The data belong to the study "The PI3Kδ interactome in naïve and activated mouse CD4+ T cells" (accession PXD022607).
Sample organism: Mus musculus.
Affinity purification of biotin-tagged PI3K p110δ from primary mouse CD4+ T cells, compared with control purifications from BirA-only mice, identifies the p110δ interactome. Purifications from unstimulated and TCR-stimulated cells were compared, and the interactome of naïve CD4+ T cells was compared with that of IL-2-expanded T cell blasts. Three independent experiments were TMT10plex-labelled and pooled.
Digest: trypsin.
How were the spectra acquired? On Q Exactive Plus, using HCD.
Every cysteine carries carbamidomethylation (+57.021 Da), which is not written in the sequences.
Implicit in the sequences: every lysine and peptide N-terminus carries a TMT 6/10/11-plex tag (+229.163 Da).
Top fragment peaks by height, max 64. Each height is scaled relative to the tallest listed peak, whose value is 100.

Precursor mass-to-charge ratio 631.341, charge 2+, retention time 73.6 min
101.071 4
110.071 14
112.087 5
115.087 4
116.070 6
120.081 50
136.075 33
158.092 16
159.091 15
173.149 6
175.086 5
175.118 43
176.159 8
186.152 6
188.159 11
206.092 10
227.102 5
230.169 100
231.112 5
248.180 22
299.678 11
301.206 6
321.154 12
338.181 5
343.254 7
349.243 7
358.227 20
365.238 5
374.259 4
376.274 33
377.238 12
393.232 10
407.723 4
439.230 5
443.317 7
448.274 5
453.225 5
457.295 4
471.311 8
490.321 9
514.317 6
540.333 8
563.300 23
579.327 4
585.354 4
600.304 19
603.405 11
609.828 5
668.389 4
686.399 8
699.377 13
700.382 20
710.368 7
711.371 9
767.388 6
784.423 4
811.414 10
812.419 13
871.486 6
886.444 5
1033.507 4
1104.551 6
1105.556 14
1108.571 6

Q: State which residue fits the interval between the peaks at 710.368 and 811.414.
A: A difference of 101.046 is observed; it matches threonine (T), residue mass 101.048.

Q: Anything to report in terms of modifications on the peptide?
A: Nope.

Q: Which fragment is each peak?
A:
- 175.118: y1 +R
- 338.181: y2 +Y
- 699.377: y5 +FTI
- 377.238: b1 +F
- 448.274: b2 +A
- 563.300: b3 +D
- 710.368: b4 +F
- 811.414: b5 +T
- 158.092: y1-NH3
- 321.154: y2-NH3
- 349.243: a1
- 112.087: immonium R-NH3
- 120.081: immonium F
- 136.075: immonium Y
- 230.169: whole tag

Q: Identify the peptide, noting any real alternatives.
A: FADFTIYR (prob. 99%)

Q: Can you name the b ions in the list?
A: b1, b2, b3, b4 and b5.

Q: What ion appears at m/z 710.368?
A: Assignment for m/z 710.368: b4, i.e. the first 4 residues (FADF), charge 1+.

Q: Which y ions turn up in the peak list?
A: y1, y2 and y5.

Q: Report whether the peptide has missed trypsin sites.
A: Missed sites: 0.